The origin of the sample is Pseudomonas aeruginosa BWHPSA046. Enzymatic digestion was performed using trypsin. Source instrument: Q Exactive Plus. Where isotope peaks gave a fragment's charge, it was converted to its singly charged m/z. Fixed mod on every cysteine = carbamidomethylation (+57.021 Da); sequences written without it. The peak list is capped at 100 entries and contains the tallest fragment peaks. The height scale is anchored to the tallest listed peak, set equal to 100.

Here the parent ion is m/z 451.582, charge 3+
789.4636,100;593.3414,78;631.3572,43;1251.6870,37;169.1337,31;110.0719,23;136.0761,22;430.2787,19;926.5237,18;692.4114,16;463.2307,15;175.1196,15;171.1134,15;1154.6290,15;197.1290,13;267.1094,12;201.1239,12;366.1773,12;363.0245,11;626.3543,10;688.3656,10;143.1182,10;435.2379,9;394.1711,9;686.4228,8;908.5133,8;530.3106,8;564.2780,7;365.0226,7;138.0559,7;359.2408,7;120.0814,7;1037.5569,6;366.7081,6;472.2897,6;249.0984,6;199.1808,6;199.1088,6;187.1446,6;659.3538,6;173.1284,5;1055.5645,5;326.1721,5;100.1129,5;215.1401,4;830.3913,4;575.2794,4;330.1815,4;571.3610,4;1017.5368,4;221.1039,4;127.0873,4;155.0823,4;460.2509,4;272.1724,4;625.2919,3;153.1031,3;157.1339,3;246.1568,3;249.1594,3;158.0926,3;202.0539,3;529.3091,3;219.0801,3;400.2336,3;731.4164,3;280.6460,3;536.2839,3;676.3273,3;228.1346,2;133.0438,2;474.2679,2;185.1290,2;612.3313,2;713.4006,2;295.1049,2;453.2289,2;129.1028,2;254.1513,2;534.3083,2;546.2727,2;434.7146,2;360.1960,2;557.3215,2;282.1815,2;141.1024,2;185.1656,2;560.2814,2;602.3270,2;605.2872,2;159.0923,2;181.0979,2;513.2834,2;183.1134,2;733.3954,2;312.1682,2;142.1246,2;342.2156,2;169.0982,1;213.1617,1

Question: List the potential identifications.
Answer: TPVEHPVYALAR
Estimated confidence: 99%
Lower-ranked matches: none close

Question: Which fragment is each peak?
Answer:
mz,ion
110.0719,H immonium
136.0761,Y immonium
157.1339,int AL-CO
158.0926,y1-NH3+
169.1337,int PV-CO
171.1134,a2+
175.1196,y1+
181.0979,b2-H2O+
185.1290,int AL
197.1290,int PV
199.1088,b2+
246.1568,y2+
249.0984,int EH-H2O
267.1094,int EH
326.1721,int PVE
342.2156,y3-NH3+
359.2408,y3+
366.1773,int VEH
430.2787,y4+
453.2289,b8-H2O++
463.2307,int PVEH
536.2839,a5+
546.2727,b5-H2O+
560.2814,int PVEHP
564.2780,b5+
593.3414,y5+
659.3538,int PVEHPV
692.4114,y6+
789.4636,y7+
926.5237,y8+
1037.5569,y9-H2O+
1055.5645,y9+
1154.6290,y10+
1251.6870,y11+

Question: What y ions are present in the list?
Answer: y1, y2, y3, y4, y5, y6, y7, y8, y9, y10 and y11.